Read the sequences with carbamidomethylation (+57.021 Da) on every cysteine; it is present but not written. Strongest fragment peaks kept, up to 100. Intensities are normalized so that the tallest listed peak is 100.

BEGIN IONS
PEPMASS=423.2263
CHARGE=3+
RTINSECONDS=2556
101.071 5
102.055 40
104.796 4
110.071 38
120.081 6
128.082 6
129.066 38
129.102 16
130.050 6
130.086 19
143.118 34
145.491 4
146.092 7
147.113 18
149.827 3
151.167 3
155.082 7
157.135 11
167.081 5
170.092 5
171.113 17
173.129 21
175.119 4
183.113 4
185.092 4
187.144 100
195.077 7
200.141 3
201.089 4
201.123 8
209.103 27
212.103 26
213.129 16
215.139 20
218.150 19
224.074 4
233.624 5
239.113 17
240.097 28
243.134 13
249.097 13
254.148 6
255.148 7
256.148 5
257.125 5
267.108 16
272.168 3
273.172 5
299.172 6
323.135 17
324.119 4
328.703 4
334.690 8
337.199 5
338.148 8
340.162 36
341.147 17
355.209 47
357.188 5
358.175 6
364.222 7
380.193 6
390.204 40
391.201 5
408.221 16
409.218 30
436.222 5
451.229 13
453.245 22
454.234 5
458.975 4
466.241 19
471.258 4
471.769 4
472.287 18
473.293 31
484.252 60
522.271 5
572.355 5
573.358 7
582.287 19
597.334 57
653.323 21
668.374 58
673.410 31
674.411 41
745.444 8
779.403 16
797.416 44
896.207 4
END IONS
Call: QQTIEALEHAK [99%]
Modifications: none
Bonds covered: 9 of 10
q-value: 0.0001
Source protein: Translation initiation factor IF-2 (infB, P55972)
Position in protein: 531-541
Protein's organism: Helicobacter pylori
Order not fixed by the main ion series: none
Annotation: 101.071 = a_1+; 102.055 = immonium E; 110.071 = immonium H; 129.102 = y_1-H2O+; 130.086 = y_1-NH3+; 147.113 = y_1+; 187.144 = int(TI-CO); 200.141 = y_2-H2O+; 201.089 = int(EA); 201.123 = y_2-NH3+; 209.103 = int(HA); 215.139 = int(TI); 218.150 = y_2+; 233.624 = y_4-H2O++; 239.113 = b_2-H2O+; 240.097 = b_2-NH3+; 243.134 = int(IE); 249.097 = int(EH-H2O); 257.125 = b_2+; 267.108 = int(EH); 299.172 = y_5++; 334.690 = y_6++; 337.199 = y_3-H2O+; 338.148 = int(EHA); 340.162 = b_3-H2O+; 341.147 = b_3-NH3+; 355.209 = y_3+; 358.175 = b_3+; 380.193 = int(LEH); 390.204 = y_7-H2O++; 451.229 = int(ALEH); 453.245 = b_4-H2O+; 454.234 = b_4-NH3+; 466.241 = y_4-H2O+; 471.258 = b_4+; 484.252 = y_4+; 582.287 = b_5-H2O+; 597.334 = y_5+; 653.323 = b_6-H2O+; 668.374 = y_6+; 779.403 = y_7-H2O+; 797.416 = y_7+

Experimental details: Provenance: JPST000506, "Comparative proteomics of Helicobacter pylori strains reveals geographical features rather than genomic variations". Sample conditions: organism: Helicobacter pylori. Protease: trypsin.